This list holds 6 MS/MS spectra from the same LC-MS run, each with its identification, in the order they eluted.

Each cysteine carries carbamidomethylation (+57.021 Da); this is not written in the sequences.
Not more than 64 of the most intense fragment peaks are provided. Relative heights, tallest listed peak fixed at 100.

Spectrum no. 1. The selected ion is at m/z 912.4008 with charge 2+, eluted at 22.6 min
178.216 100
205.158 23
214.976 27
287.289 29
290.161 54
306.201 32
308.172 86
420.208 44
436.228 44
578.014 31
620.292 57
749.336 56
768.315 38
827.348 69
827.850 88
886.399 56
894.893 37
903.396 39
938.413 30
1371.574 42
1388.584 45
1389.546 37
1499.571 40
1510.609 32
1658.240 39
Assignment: GLHQQDCVHEAEEGSK - good
PTMs: only the fixed ones | Error: -1.9 ppm | Protein match: TBC1 domain family member 14 (TBC1D14, Q9P2M4) | Precursor neutral mass: 1822.787 Da
Matched peaks: 420.208: y4, 620.292: y6, 749.336: y7, 886.399: y8, 1388.584: y12, 827.348: y14^2, 308.172: b3, 436.228: b4, 938.413: b8, 1371.574: y12-NH3, 290.161: b3-H2O, 903.396: prec-H2O^2, 827.850: y14^2 13C

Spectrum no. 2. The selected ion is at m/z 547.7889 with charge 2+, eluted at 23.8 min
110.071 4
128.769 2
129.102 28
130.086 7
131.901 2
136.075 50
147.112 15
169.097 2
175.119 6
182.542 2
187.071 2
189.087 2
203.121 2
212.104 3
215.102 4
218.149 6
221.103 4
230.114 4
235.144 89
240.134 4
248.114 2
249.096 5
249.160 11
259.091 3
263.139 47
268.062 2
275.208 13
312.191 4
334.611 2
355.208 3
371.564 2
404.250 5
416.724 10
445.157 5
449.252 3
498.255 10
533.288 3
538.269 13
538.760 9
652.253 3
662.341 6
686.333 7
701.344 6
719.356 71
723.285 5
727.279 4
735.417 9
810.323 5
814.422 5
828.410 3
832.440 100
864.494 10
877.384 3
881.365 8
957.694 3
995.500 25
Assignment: VYIGEEEKK - firm
PTMs: none | Error: -2.1 ppm | Protein match: Phosphatidylinositol 5-phosphate 4-kinase type-2 gamma (PIP4K2C, Q8TBX8) | Precursor neutral mass: 1093.563 Da
Matched peaks: 147.112: y1, 275.208: y2, 404.250: y3, 533.288: y4, 662.341: y5, 719.356: y6, 832.440: y7, 416.724: y7^2, 995.500: y8, 498.255: y8^2, 263.139: b2, 129.102: y1-H2O, 130.086: y1-NH3, 701.344: y6-H2O, 814.422: y7-H2O, 235.144: a2, 187.071: int. GE, 259.091: int. EE, 445.157: int. GEEE, 136.075: immonium Y

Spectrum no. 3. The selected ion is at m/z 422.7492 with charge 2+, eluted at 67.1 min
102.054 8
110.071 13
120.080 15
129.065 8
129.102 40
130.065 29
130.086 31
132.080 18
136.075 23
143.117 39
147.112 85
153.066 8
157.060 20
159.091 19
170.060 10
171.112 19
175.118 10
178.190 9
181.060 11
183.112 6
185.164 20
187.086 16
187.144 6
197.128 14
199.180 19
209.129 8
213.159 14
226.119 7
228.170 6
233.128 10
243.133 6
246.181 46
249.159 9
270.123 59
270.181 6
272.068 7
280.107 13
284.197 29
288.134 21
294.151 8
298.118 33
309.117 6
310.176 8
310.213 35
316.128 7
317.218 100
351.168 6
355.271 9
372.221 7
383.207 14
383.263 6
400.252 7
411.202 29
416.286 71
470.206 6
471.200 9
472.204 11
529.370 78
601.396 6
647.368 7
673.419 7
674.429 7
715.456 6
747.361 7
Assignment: EWLVAVK - firm
PTMs: none | Error: -1.9 ppm | Protein match: Procollagen galactosyltransferase 1 (COLGALT1, Q8NBJ5) | Precursor neutral mass: 843.484 Da
Matched peaks: 147.112: y1, 246.181: y2, 317.218: y3, 416.286: y4, 529.370: y5, 715.456: y6, 316.128: b2, 129.102: y1-H2O, 130.086: y1-NH3, 228.170: y2-H2O, 298.118: b2-H2O, 411.202: b3-H2O, 102.054: a1, 288.134: a2, 143.117: int. VA-CO, 171.112: int. VA, 185.164: int. LV-CO, 213.159: int. LV, 270.181: int. VAV, 284.197: int. LVA, 383.263: int. LVAV, 159.091: immonium W

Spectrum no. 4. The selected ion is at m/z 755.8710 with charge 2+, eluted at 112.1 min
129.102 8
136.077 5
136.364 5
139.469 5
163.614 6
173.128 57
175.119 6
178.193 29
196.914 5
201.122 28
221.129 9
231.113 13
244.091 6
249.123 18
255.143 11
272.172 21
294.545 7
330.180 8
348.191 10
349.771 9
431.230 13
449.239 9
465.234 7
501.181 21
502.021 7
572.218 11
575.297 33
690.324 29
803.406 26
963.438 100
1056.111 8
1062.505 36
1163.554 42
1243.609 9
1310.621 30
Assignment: SIFTVCLDATMPR - firm
PTMs: only the fixed ones | Error: -3.0 ppm | Protein match: Carnitine O-acetyltransferase (CRAT, P43155) | Precursor neutral mass: 1509.727 Da
Matched peaks: 175.119: y1, 272.172: y2, 575.297: y5, 690.324: y6, 803.406: y7, 963.438: y8, 1062.505: y9, 1163.554: y10, 1310.621: y11, 201.122: b2, 348.191: b3, 449.239: b4, 255.143: y2-NH3, 330.180: b3-H2O, 431.230: b4-H2O, 173.128: a2, 221.129: int. FT-CO, 231.113: int. FT-H2O, 249.123: int. FT

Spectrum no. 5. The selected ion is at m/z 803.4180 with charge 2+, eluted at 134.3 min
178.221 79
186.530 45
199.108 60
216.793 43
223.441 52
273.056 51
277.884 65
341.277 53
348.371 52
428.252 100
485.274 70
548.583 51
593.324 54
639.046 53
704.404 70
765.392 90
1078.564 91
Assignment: TPETVFIFWGPPSK - good
PTMs: none | Error: -1.5 ppm | Protein match: Alpha-N-acetylgalactosaminide alpha-2,6-sialyltransferase 6 (ST6GALNAC6, Q969X2) | Precursor neutral mass: 1604.821 Da
Matched peaks: 428.252: y4, 485.274: y5, 1078.564: y9, 199.108: b2

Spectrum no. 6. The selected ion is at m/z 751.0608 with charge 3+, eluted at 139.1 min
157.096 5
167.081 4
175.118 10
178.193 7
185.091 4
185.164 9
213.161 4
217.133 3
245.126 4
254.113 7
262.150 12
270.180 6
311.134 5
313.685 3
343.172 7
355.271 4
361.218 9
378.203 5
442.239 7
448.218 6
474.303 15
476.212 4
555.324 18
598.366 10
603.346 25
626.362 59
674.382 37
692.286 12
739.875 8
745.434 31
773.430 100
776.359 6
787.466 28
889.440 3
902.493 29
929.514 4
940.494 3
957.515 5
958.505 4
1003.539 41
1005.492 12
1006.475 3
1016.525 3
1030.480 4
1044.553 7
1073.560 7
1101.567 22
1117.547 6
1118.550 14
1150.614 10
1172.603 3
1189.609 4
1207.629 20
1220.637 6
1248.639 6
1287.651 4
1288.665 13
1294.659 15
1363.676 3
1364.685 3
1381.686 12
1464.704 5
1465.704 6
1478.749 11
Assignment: RADVLAFPSSGFTDLAEIVSR - firm
PTMs: none | Error: -1.7 ppm | Protein match: Patatin-like phospholipase domain-containing protein 6 (PNPLA6, Q8IY17) | Precursor neutral mass: 2250.161 Da
Matched peaks: 175.118: y1, 262.150: y2, 361.218: y3, 474.303: y4, 603.346: y5, 674.382: y6, 787.466: y7, 902.493: y8, 1003.539: y9, 1150.614: y10, 1207.629: y11, 1294.659: y12, 1381.686: y13, 1478.749: y14, 739.875: y14^2, 343.172: b3, 442.239: b4, 555.324: b5, 626.362: b6, 313.685: b6^2, 773.430: b7, 957.515: b9, 1044.553: b10, 1101.567: b11, 1248.639: b12, 1464.704: b14, 889.440: b17^2, 245.126: y2-NH3, 1189.609: y11-H2O, 1363.676: y13-H2O, 940.494: b9-NH3, 598.366: a6, 745.434: a7, 929.514: a9, 1220.637: a12, 157.096: int. PS-CO, 167.081: int. PS-H2O, 185.091: int. PS, 185.164: int. VL-CO, 213.161: int. VL, 476.212: int. PSSGF, 1364.685: y13-H2O 13C, 1465.704: b14 13C

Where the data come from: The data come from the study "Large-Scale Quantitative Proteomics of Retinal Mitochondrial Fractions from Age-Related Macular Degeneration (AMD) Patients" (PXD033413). The sample was obtained from Homo sapiens. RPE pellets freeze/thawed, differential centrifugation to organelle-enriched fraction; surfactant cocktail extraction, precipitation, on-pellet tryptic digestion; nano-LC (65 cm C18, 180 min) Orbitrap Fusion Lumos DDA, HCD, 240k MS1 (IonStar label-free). Experimental condition: material: retinal pigment epithelium, organelle-enriched fraction; clinical group: early AMD (Minnesota Grading System stage 2). Digestion enzyme: trypsin. Measurements were performed with Orbitrap Fusion Lumos as the instrument.